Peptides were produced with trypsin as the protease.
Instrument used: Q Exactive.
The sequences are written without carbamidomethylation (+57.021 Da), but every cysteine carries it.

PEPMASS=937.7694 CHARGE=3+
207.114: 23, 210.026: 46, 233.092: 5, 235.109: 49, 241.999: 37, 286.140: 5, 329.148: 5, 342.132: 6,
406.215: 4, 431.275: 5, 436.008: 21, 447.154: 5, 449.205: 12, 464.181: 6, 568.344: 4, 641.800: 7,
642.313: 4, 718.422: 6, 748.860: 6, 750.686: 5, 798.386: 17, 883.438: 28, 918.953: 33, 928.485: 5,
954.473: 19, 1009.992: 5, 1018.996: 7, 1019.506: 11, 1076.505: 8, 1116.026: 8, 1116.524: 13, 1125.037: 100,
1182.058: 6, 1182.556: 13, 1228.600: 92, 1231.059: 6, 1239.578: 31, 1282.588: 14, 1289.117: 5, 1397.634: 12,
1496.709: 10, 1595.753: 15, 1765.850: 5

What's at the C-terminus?
R = arginine.

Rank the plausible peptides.
YAVDNPDEAAGIVVDNGGQDENHQKR
Reliability: secure, 99%

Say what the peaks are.
431.275	y3
568.344	y4
406.215	y6(2+)
1282.588	y11
641.800	y11(2+)
1397.634	y12
1496.709	y13
748.860	y13(2+)
1595.753	y14
798.386	y14(2+)
1765.850	y16
883.438	y16(2+)
918.953	y17(2+)
954.473	y18(2+)
1018.996	y19(2+)
1076.505	y20(2+)
1125.037	y21(2+)
1182.058	y22(2+)
1239.578	y23(2+)
1289.117	y24(2+)
235.109	b2
449.205	b4
1009.992	y19-H2O(2+)
1116.026	y21-H2O(2+)
1116.524	y21-NH3(2+)
1231.059	y23-NH3(2+)
207.114	a2
286.140	internal AVD
329.148	internal VDN
342.132	internal PDE
1019.506	y19(2+) iso1
1182.556	y22(2+) iso1

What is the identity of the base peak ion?
Ion: y21(2+). m/z: 1125.037. Corresponds to the last 21 residues (PDEAAGIVVDNGGQDENHQKR), charge 2+.

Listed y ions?
y3, y4, y6, y11, y12, y13, y14, y16, y17, y18, y19, y20, y21, y22, y23 and y24.

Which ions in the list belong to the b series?
b2 and b4.